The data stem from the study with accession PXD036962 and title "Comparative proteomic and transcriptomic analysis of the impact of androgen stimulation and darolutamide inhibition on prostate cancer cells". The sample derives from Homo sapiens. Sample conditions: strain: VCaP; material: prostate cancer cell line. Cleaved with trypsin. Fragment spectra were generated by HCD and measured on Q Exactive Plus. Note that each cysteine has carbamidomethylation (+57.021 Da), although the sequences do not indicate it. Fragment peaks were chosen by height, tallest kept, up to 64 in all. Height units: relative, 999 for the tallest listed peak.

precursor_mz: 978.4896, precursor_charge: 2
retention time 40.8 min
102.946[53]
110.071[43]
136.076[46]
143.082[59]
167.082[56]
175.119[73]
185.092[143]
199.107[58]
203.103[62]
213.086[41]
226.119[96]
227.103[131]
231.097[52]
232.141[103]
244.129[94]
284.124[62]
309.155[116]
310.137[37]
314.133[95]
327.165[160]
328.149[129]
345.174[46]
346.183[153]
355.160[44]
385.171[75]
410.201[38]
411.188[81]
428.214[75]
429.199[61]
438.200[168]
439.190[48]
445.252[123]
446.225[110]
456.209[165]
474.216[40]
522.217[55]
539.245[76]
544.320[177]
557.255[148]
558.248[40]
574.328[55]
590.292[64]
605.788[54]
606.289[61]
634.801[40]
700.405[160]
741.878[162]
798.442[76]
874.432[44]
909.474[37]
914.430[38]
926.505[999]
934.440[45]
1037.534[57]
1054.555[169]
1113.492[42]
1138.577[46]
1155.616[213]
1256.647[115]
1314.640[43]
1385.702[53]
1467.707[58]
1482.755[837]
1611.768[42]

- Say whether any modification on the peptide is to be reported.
  Modifications to report: none.

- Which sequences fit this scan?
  {"AATTEPETTQPEGVVVNGR": "confident, 99%"}

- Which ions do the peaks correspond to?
    175.12 y1
  232.14 y2
  346.18 y3
  445.25 y4
  544.32 y5
  700.41 y7
  926.51 y9
  1054.56 y10
  1155.62 y11
  1256.65 y12
  1385.70 y13
  1482.76 y14
  741.88 y14^2
  143.08 b2
  244.13 b3
  345.17 b4
  474.22 b5
  909.47 y9-NH3
  1037.53 y10-NH3
  1138.58 y11-NH3
  226.12 b3-H2O
  327.17 b4-H2O
  456.21 b5-H2O
  446.23 a5
  185.09 TT-H2O internal
  199.11 EP-CO internal
  203.10 TT internal
  213.09 TE-H2O internal
  227.10 EP internal
  231.10 TE internal
  284.12 PEG internal
  310.14 TEP-H2O internal
  328.15 TEP internal
  355.16 QPE internal
  428.21 TTQP internal
  429.20 TTEP internal
  557.26 PETTQ internal

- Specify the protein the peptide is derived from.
  Beta-adducin (ADD2, P35612), residues 634 to 652.

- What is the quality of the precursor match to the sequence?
  With a calculated m/z of 978.4871, the error comes to +2.6 ppm.